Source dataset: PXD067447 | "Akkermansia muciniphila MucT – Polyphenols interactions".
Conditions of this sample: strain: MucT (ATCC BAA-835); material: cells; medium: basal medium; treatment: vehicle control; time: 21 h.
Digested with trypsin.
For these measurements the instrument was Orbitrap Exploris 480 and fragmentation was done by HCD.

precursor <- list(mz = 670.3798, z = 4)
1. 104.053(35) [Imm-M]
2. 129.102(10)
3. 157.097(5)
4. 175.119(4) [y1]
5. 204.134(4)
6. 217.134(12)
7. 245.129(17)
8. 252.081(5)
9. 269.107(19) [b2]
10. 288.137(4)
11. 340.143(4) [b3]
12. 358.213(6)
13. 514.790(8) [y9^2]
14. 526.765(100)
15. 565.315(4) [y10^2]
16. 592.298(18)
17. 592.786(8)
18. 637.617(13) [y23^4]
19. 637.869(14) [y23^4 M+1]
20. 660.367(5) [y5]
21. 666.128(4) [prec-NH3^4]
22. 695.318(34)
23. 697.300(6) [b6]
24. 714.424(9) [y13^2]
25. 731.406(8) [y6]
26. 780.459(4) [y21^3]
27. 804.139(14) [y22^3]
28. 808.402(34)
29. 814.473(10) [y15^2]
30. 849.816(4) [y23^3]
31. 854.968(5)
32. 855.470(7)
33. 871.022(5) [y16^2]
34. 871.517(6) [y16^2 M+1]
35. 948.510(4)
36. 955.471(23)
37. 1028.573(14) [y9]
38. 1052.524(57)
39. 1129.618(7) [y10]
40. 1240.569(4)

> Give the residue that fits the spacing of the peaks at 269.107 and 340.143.
Gap: 71.036 | Match: alanine (A) | Residue mass: 71.037

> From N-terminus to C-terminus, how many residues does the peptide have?
A total of 24 residues.

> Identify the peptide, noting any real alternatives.
- MHADLEKLLSLGKITPSLAEKLDR (0.99)
Likely interfering peptide: VGMPFICGPYAGK, charge 2, m/z 670.33; its peaks: b2 at 157.097; y2 at 204.134; b3 at 288.137; y7 at 695.318; y8 at 808.402; y9 at 955.471; y10 at 1052.524